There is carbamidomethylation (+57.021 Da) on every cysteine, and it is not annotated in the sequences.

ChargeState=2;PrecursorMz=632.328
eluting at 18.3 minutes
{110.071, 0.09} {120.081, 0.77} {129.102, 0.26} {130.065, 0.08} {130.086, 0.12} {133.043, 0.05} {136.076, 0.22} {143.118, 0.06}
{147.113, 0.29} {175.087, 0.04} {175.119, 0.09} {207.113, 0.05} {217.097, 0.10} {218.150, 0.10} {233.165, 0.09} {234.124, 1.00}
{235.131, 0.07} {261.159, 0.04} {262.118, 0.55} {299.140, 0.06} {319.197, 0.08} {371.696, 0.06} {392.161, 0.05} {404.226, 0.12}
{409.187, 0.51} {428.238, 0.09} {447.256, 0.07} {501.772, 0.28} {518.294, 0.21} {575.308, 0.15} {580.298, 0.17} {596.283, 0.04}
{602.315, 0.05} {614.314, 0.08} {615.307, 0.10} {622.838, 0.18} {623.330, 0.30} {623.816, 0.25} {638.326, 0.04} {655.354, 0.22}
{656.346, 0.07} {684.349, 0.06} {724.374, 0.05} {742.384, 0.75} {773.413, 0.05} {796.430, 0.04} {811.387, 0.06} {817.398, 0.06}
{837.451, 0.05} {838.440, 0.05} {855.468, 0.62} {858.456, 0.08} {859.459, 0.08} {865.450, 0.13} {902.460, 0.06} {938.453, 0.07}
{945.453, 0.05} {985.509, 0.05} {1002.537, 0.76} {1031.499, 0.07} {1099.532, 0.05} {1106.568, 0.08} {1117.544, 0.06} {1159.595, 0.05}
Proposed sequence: NFFLSHAQTAK
Confidence: almost certain
Mods: none; Matched intensity: 74%; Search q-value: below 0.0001
Marked peaks: 234.124 (a2); 120.081 (imm(F)); 1002.537 (y9); 742.384 (y7); 855.468 (y8); 262.118 (b2); 409.187 (b3); 147.113 (y1); 501.772 (y9++); 129.102 (y1-H2O); 623.816 (precursor-NH3++); 655.354 (y6); 518.294 (y5); 575.308 (y10++); 130.086 (y1-NH3); 218.150 (y2); 428.238 (y8++); 110.071 (imm(H)); 233.165 (int(FL-CO)); 319.197 (y3); 447.256 (y4); 1117.544 (b10); 371.696 (y7++); 817.398 (b7); 392.161 (b3-NH3); 985.509 (y9-NH3); 837.451 (y8-H2O); 838.440 (y8-NH3); 945.453 (b8); 1099.532 (b10-H2O); 724.374 (y7-H2O); 261.159 (int(FL)); 638.326 (y6-NH3)

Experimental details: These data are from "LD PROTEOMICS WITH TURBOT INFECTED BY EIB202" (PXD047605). The sample was taken from Scophthalmus maximus. Sample conditions: material: liver lipid droplets; time: 48 hours post-injection; treatment: PBS injection (control). Digested with trypsin. Instrument: Q Exactive HF; fragmentation: HCD.